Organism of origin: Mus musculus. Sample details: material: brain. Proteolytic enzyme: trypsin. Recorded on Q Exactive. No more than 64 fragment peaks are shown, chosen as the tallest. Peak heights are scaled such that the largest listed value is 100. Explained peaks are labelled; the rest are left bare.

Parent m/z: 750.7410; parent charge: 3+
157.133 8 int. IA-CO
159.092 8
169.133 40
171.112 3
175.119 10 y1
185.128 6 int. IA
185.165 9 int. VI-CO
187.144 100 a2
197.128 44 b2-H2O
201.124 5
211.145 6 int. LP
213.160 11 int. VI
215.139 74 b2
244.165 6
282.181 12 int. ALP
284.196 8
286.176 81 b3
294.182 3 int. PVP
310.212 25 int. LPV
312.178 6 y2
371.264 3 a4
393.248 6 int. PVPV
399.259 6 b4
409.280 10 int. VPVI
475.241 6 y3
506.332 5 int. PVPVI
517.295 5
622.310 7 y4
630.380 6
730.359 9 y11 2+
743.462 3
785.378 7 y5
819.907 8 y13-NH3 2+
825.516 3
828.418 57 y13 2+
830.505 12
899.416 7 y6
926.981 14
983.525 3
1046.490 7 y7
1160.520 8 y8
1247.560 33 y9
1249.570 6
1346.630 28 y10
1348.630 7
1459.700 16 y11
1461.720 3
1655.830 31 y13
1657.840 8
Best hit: TIALPVPVIVSNFNYFYHR, probability 99%
PTMs: none
Molecular formula: C109H160N26O26
Backbone bonds with an ion: 15 of 18
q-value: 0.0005
Precursor neutral mass: 2249.201 Da
Termini: one end was not made by the enzyme
Order not fixed by the main ion series: T1-I2, P5-V6, P7-V8